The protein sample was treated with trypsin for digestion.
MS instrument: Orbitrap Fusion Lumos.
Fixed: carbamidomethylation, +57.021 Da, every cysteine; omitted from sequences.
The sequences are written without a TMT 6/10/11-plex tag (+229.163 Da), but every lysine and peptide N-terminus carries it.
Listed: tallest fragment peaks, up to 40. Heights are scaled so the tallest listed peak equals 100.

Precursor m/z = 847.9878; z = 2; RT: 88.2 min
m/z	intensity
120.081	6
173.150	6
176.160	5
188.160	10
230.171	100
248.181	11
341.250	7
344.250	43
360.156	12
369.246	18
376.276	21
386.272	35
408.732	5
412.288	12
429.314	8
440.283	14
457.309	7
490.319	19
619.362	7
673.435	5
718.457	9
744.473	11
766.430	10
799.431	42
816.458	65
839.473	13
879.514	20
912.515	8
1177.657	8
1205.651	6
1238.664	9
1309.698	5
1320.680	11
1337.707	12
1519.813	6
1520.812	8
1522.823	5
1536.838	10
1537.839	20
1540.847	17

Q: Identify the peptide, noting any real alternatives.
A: RAPFDLFENK
ID confidence: high
Not ruled out: none

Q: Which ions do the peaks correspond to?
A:
120.08	imm F
230.17	whole tag
360.16	internal PFD
376.28	y1
386.27	b1
408.73	b5++
429.31	a2
440.28	b2-NH3
457.31	b2
490.32	y2
619.36	y3
766.43	y4
799.43	b5-NH3
816.46	b5
839.47	p-NH3++
879.51	y5
912.52	b6-NH3
1177.66	a8
1205.65	b8
1238.66	y8
1309.70	y9

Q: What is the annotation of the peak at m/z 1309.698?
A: m/z 1309.698 is y9: the last 9 residues (APFDLFENK), charge 1+.

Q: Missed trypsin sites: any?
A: missed=1; after R1.

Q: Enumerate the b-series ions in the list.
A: b1, b2, b5 and b8.